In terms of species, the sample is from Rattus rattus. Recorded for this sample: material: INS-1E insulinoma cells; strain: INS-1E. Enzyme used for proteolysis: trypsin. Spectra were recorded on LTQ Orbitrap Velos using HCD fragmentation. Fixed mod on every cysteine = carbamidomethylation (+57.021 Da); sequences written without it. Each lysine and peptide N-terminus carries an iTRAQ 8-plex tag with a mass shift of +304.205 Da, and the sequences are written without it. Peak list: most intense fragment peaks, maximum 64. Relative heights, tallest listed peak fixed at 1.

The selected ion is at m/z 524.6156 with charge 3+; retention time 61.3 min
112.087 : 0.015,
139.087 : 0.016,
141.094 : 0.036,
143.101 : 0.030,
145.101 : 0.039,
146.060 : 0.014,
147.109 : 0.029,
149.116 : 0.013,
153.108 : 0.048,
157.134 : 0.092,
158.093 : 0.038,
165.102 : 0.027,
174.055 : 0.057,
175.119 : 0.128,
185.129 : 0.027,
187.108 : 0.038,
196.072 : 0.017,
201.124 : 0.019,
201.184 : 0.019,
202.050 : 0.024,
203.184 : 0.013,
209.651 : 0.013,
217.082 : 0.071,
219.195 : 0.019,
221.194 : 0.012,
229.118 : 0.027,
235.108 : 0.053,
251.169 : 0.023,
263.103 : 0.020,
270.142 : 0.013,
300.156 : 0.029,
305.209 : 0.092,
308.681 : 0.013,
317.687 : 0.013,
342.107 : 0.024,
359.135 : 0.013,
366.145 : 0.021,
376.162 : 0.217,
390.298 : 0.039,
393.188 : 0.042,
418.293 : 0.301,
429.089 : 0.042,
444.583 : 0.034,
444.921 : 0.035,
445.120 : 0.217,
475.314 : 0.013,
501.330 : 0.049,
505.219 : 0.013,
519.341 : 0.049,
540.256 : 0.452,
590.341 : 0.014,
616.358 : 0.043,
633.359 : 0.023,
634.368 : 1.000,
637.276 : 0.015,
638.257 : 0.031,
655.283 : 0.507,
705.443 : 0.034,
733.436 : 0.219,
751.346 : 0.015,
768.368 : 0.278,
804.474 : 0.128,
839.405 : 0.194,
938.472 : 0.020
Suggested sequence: ITDVALDFW[Dioxidation]R (0.90)
Molecular formula: C65[13C]7H110N17[15N]O21 | Calculated mass: 1570.8298 Da | Precursor error: -3.1 ppm | Explained intensity: 82% | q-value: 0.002
Marked peaks: b3 at 634.368; y4 at 655.283; y3 at 540.256; b1 at 418.293; y5 at 768.368; b4 at 733.436; y2-17 at 376.162; y6 at 839.405; b5 at 804.474; y1 at 175.119; internal AL-28 at 157.134; tag ion at 305.209; internal TD at 217.082; internal DF-28 at 235.108; b2-18 at 501.330; b2 at 519.341; b3-18 at 616.358; y2 at 393.188; a1 at 390.298; y1-17 at 158.093; a4 at 705.443; y4-17 at 638.257; internal ALD at 300.156; internal LD at 229.118; internal AL at 185.129; internal FW[Dioxidation] at 366.145; internal DF at 263.103; y7 at 938.472; internal LD-28 at 201.124; y4-18 at 637.276; y5-17 at 751.346; R-17 immonium at 112.087